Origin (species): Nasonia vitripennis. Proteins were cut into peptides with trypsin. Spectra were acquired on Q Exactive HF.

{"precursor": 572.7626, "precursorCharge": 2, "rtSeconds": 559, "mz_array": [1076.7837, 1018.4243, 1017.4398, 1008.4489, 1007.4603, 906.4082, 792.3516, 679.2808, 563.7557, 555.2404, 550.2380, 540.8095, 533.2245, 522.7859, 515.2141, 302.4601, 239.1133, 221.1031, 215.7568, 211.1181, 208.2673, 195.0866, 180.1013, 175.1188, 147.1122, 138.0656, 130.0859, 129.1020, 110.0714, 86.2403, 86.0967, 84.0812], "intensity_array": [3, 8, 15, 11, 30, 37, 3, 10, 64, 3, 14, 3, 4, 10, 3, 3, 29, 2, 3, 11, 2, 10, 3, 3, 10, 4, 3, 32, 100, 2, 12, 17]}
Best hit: HTNLEQC[+57.0215]SR
Probability: 99%
Close rivals: none found
Modifications: carbamidomethylation on C7
Chemical formula: C44H73N17O17S
Error: +1.3 ppm
Cleavages seen: 5 of 8
Protein: Apoptosis inhibitor 5 (A0A7M7Q944)
Taxon: Nasonia vitripennis
Precursor neutral mass: 1143.511 Da
Peaks accounted for: 175.1188 y1; 550.2380 y4; 679.2808 y5; 906.4082 y7; 1007.4603 y8; 239.1133 b2; 221.1031 b2-H2O; 211.1181 a2; 563.7557 precursor-H2O++; 86.0967 immonium L/I; 110.0714 immonium H